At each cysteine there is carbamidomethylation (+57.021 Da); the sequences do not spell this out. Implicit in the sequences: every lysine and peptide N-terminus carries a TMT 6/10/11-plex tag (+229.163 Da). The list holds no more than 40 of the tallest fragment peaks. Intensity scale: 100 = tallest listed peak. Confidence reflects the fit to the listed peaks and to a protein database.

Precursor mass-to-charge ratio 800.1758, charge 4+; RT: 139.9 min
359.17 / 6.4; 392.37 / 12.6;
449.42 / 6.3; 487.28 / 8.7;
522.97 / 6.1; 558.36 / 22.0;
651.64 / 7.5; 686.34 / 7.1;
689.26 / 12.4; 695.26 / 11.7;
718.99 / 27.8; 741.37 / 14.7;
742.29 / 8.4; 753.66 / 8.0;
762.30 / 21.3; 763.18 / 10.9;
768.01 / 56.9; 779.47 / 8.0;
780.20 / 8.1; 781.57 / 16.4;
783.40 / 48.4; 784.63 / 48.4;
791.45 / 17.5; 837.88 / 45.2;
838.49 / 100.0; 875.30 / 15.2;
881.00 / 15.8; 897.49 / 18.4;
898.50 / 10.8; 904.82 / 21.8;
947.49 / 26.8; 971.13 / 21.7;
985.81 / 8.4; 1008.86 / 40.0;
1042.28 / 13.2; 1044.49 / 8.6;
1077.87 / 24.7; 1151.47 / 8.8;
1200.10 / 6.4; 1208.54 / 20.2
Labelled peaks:
* 359.17 = y3 +ALR
* 487.28 = y4 +Q
* 558.36 = y5 +A
* 686.34 = y6 +Q
* 783.40 = y7 +P
* 392.37 = y7(2+)
* 897.49 = y8 +N
* 449.42 = y8(2+)
* 1044.49 = y9 +M[+15.9949]
* 522.97 = y9(2+)
* 781.57 = b11(2+)
* 837.88 = b12(2+) +I
* 985.81 = b15(2+) +PPT
* 1042.28 = b16(2+) +L
* 695.26 = b16(3+)
* 1077.87 = b17(2+) +A
* 718.99 = b17(3+)
* 1151.47 = b18(2+) +M[+15.9949]
* 768.01 = b18(3+)
* 1208.54 = b19(2+) +N
* 881.00 = b21(3+) +PQ
* 904.82 = b22(3+) +A
* 1008.86 = b25(3+) +QAL
* 947.49 = b23(3+) or a6
* 898.50 = y8 iso1
Candidate sequences:
1. CITELEQHLHAIPPTLAM[+15.9949]NPQAQALR, probability 0.99
Mods: oxidation on M18
Calculated monoisotopic mass: 3196.6688 Da
Intensity explained: 62%
Cleavages seen: 12 of 25
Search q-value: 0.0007
Protein: CCR4-NOT transcription complex subunit 1 (CNOT1, A5YKK6)
Precursor neutral mass: 3196.674 Da
Order taken from the database: C1-A11, P13-T15, A24-L25

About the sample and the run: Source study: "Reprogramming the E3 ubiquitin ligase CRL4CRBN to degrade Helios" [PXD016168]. The sample material stems from Homo sapiens. Experimental condition: run type: fraction series; strain: Jurkat; material: cells; health: T-cell acute lymphoblastic leukemia cell line; time: 4 hours; tmt channels: vehicle (DMSO) x3, ALV1 1 µM, ALV2 1 µM; fraction: 4. Digest: trypsin. The fragmentation method was CID, and the measurements were made on Orbitrap Fusion Lumos. Fragment m/z values are accurate only to about 0.5.